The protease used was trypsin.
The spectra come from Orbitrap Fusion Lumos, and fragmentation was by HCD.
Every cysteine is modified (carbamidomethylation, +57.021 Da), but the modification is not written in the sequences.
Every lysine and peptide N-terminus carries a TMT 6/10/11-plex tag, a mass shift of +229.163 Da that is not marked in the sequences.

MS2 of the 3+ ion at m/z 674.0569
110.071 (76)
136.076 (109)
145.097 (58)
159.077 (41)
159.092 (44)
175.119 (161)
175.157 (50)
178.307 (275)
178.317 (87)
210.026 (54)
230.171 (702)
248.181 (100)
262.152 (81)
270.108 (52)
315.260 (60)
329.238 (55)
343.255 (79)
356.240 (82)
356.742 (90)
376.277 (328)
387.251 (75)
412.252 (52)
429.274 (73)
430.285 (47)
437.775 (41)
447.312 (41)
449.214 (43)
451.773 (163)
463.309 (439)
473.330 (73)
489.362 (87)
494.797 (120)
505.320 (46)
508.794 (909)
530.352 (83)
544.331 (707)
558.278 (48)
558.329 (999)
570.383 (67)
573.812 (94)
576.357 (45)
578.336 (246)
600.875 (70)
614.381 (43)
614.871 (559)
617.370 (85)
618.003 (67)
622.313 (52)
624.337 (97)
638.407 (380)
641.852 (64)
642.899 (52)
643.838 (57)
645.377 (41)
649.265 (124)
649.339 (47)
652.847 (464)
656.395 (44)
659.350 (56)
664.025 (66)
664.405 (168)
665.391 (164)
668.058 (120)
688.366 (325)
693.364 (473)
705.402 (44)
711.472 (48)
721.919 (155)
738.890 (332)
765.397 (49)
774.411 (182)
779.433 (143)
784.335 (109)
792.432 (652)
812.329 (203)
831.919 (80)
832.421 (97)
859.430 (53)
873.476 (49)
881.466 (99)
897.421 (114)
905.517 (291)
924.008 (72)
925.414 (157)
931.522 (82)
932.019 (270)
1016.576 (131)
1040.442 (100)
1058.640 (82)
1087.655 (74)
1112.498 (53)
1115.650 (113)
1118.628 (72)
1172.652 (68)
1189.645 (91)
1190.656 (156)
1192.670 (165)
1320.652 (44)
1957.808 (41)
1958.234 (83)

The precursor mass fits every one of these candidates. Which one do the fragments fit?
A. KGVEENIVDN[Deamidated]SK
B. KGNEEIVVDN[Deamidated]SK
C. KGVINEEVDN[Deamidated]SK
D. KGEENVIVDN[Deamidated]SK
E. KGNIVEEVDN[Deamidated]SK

Selected: D, KGEENVIVDN[Deamidated]SK. Matched b and y fragment ions: 12 for A, 11 for B, 9 for C, 18 for D and 9 for E.

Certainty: almost certain, 99%
Fragment ions: 230.171 cleaved tag | 376.277 y1 | 387.251 b3^2+ | 451.773 b4^2+ | 463.309 y2 | 508.794 b5^2+ | 558.329 b6^2+ | 578.336 y3 | 614.871 b7^2+ | 624.337 y9^2+ | 664.405 b8^2+ | 668.058 precursor-H2O^3+ | 693.364 y4 | 721.919 b9^2+ | 779.433 b10^2+ | 792.432 y5 | 905.517 y6 | 1016.576 b5 | 1087.655 a6 | 1115.650 b6 | 1118.628 y8